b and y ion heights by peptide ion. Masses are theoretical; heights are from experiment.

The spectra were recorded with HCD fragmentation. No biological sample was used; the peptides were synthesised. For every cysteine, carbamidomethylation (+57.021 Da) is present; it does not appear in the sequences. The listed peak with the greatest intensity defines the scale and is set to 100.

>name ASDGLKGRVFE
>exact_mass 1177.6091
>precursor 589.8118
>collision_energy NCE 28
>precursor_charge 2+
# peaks
148.060 / 7 [y1]
159.076 / 9 [b2]
274.103 / 4 [b3]
295.129 / 12 [y2]
331.125 / 25 [b4]
368.211 / 10 [y6(2+)]
393.217 / 11 [b8(2+)]
394.197 / 2 [y3]
424.753 / 6 [y7(2+)]
442.751 / 12 [b9(2+)]
444.209 / 17 [b5]
453.264 / 100 [y8(2+)]
510.777 / 55 [y9(2+)]
516.285 / 37 [b10(2+)]
550.298 / 3 [y4]
554.293 / 52 [y10(2+)]
572.304 / 15 [b6]
607.320 / 81 [y5]
735.415 / 62 [y6]
785.426 / 4 [b8]
848.499 / 9 [y7]
884.495 / 6 [b9]
905.520 / 13 [y8]
1020.547 / 11 [y9]
1031.563 / 2 [b10]
1107.579 / 1 [y10]
END

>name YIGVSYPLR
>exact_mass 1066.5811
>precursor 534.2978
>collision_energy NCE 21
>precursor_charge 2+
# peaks
277.155 / 54 [b2]
334.176 / 12 [b3]
385.256 / 6 [y3]
433.245 / 12 [b4]
452.766 / 4 [y8(2+)]
520.277 / 3 [b5]
548.319 / 8 [y4]
635.351 / 39 [y5]
683.340 / 1 [b6]
734.420 / 5 [y6]
791.441 / 100 [y7]
904.525 / 2 [y8]
END

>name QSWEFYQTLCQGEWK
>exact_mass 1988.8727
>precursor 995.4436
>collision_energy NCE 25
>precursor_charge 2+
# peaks
147.113 / 13 [y1]
216.098 / 16 [b2]
333.192 / 35 [y2]
402.177 / 19 [b3]
519.256 / 35 [y4]
531.220 / 32 [b4]
647.315 / 23 [y5]
678.288 / 19 [b5]
730.337 / 3 [y11(2+)]
807.345 / 87 [y6]
841.352 / 13 [b6]
887.898 / 29 [y13(2+)]
920.429 / 52 [y7]
931.414 / 3 [y14(2+)]
969.410 / 16 [b7]
1021.477 / 100 [y8]
1070.458 / 10 [b8]
1149.536 / 84 [y9]
1183.542 / 3 [b9]
1312.599 / 81 [y10]
1459.667 / 45 [y11]
1588.710 / 13 [y12]
END

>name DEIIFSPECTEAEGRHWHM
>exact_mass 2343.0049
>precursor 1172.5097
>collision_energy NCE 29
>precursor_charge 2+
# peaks
245.077 / 49 [b2]
287.117 / 28 [y2]
358.161 / 100 [b3]
471.245 / 48 [b4]
473.197 / 15 [y3]
618.313 / 11 [b5]
705.345 / 12 [b6]
820.341 / 61 [y13(2+)]
823.378 / 25 [y6]
863.857 / 59 [y14(2+)]
936.415 / 10 [b16(2+)]
937.391 / 47 [y15(2+)]
993.933 / 28 [y16(2+)]
1023.458 / 15 [y8]
1029.455 / 11 [b17(2+)]
1050.475 / 21 [y17(2+)]
1097.984 / 42 [b18(2+)]
1114.996 / 30 [y18(2+)]
1639.674 / 20 [y13]
END

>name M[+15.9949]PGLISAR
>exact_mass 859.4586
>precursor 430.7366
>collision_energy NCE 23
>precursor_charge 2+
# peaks
175.119 / 12 [y1]
245.095 / 47 [b2]
246.156 / 8 [y2]
302.117 / 9 [b3]
333.188 / 74 [y3]
357.219 / 38 [y7(2+)]
415.201 / 20 [b4]
446.272 / 64 [y4]
528.285 / 9 [b5]
559.356 / 25 [y5]
616.378 / 100 [y6]
713.430 / 48 [y7]
END